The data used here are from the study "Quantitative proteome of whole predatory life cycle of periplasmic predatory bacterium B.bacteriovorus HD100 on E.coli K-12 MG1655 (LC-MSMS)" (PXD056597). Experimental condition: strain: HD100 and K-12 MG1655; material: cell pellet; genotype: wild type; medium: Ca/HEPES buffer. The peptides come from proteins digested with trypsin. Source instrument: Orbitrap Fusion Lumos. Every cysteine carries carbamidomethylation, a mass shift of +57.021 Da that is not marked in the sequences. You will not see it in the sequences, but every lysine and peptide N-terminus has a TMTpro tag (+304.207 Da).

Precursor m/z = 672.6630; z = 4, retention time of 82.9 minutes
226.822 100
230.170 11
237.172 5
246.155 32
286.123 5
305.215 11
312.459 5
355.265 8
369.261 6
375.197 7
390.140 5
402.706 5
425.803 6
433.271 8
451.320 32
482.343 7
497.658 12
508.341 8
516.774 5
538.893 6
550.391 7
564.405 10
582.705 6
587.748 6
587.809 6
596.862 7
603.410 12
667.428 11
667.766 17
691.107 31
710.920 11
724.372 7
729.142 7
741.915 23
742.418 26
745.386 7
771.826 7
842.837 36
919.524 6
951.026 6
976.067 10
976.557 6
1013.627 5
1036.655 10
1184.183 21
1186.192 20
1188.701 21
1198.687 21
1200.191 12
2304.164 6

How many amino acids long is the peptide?
The peptide is 18 residues long.

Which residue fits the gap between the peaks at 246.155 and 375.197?
The gap equals 129.042 and corresponds to glutamate (E), which has a residue mass of 129.043.

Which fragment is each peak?
ion	m/z
y2+ +AR	246.155
y3+ +E	375.197
y13++	741.915
y16++ +LLE	919.524
y17++ +L	976.067
b1++ +K	369.261
b2++ +L	425.803
b3++ +L	482.343
b4++ +L	538.893
b5++ +E	603.410
b7+++ +ER	497.658
b12+++	667.428
b13+++ +A	691.107
b15+++ +IE	771.826
whole tag	305.215
b12+++ isotope	667.766
y13++ isotope	742.418

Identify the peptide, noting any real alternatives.
1) KLLLEERPSVILAIEEAR, 99%

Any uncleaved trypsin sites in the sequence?
It contains 1, located after K1.